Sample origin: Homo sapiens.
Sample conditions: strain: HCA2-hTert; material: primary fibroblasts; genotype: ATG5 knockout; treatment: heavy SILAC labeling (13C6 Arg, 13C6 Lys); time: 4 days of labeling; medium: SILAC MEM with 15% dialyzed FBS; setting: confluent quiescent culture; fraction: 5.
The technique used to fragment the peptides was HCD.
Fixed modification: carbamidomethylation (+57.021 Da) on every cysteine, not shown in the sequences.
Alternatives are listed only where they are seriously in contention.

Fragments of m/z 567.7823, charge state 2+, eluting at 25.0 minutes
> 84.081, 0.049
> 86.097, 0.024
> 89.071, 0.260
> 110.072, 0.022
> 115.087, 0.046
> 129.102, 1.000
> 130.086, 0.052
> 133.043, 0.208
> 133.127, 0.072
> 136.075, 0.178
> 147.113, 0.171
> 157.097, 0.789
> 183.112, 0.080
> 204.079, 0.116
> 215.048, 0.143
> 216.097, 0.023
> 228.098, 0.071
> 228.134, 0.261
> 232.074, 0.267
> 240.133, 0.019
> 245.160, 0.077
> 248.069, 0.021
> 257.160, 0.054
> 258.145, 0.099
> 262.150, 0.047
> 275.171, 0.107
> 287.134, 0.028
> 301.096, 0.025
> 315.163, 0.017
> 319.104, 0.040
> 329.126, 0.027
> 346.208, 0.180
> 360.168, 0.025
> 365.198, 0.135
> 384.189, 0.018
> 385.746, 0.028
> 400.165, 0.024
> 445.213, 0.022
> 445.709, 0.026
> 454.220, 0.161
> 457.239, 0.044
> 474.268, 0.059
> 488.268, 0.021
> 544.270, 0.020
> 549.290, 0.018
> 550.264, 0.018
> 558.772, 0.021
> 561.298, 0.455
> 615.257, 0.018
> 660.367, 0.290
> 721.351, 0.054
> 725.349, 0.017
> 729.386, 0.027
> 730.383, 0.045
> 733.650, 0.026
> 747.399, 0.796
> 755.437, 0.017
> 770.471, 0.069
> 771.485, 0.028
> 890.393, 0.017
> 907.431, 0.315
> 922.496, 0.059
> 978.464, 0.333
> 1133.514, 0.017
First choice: GVACSVSQAQK
Reliability: 0.99
Modifications: only the fixed ones
Calculated monoisotopic mass: 1133.5499 Da
Error: +0.1 ppm
Bond coverage: 9 of 10
Protein match: Large ribosomal subunit protein uL6 (RPL9, P32969)
Location: 131-141
Precursor neutral mass: 1133.550 Da
Annotated peaks: 84.08: imm. K-NH3; 129.10: a2; 130.09: y1-NH3; 133.04: imm. C(cam); 147.11: y1; 157.10: b2; 204.08: internal AC-CO; 216.10: internal SQ; 228.13: b3; 232.07: internal AC; 248.07: internal CS; 257.16: y2-H2O; 258.15: y2-NH3; 275.17: y2; 287.13: internal SQA; 301.10: internal ACS-H2O; 315.16: internal VSQ; 319.10: internal ACS; 346.21: y3; 365.20: y7-H2O++; 445.21: y8-H2O++; 445.71: y8-NH3++; 454.22: y8++; 457.24: y4-NH3; 474.27: y4; 544.27: y5-NH3; 558.77: parent-H2O++; 561.30: y5; 660.37: y6; 729.39: y7-H2O; 747.40: y7; 907.43: y8; 978.46: y9